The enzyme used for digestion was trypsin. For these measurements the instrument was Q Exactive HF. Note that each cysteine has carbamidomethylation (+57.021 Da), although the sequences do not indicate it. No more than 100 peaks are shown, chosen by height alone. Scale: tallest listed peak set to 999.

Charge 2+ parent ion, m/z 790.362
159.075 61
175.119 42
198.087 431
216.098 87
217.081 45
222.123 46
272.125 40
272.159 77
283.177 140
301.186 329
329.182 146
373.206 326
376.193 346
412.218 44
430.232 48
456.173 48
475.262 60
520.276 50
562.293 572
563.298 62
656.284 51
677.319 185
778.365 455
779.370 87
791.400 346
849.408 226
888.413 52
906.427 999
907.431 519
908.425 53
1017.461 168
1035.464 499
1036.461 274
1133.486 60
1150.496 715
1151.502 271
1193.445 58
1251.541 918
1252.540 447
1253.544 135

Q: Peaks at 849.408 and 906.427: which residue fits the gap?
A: Spacing 57.019 -> glycine (G), residue mass 57.021.

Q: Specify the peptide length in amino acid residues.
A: Length: 16 residues.

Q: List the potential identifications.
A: GTGLSEEGATDSVSNR
Confidence: 0.99
Alternative assignments: nothing close

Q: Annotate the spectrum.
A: b(2) (159.08) | y(1) (175.12) | b(3)-18 (198.09) | b(3) (216.10) | int SE (217.08) | int TGL (272.16) | a(4) (301.19) | b(4) (329.18) | y(3) (376.19) | y(4) (475.26) | y(5) (562.29) | y(5) isotope (563.30) | b(7)-18 (656.28) | y(6) (677.32) | y(7) (778.37) | y(7) isotope (779.37) | y(8) (849.41) | y(9)-18 (888.41) | y(9) (906.43) | y(9) isotope (907.43) | y(10)-18 (1017.46) | y(10) (1035.46) | y(10) isotope (1036.46) | y(12) (1251.54) | y(12) isotope (1252.54) | y(12) 2nd isotope (1253.54)